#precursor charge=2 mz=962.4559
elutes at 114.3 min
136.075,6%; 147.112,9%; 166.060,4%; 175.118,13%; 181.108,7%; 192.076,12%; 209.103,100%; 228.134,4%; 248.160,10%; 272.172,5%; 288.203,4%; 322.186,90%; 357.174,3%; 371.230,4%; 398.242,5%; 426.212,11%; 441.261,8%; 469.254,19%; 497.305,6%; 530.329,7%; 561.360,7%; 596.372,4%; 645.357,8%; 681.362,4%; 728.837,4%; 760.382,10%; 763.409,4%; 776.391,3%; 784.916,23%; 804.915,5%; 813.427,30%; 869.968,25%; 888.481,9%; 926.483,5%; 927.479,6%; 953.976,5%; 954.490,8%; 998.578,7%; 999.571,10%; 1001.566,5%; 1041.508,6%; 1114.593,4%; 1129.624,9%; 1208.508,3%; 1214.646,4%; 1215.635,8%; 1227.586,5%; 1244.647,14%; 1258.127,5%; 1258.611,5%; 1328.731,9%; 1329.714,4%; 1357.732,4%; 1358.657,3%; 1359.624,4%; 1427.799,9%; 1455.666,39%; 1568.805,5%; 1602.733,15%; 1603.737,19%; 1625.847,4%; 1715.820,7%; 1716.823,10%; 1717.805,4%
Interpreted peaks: 147.112 is y1+ | 248.160 is y2+ | 561.360 is y5+ | 926.483 is y8+ | 1041.508 is y9+ | 1455.666 is y13+ | 1602.733 is y14+ | 1715.820 is y15+ | 209.103 is b2+ | 322.186 is b3+ | 469.254 is b4+ | 181.108 is a2+ | 441.261 is a4+ | 136.075 is Y immonium | 927.479 is y8+ isotope | 1603.737 is y14+ isotope | 1716.823 is y15+ isotope
Match: AHIFPMADDYSDSLITK - 90%
Calculated monoisotopic mass: 1922.9084 Da | Error: -5.8 ppm | Intensity explained: 51% | Backbone bonds with an ion: 8 of 16 | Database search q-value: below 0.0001 | Protein: 5-aminolevulinate synthase, non-specific, mitochondrial (ALAS1, P13196) | Neutral mass: 1922.897 Da | Residues the ladder does not order: A1-H2, P5-D8, Y10-D12, S13-I15

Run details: Species in the dataset: Homo sapiens and Mus musculus. The protease here was trypsin. Data were collected on Q Exactive.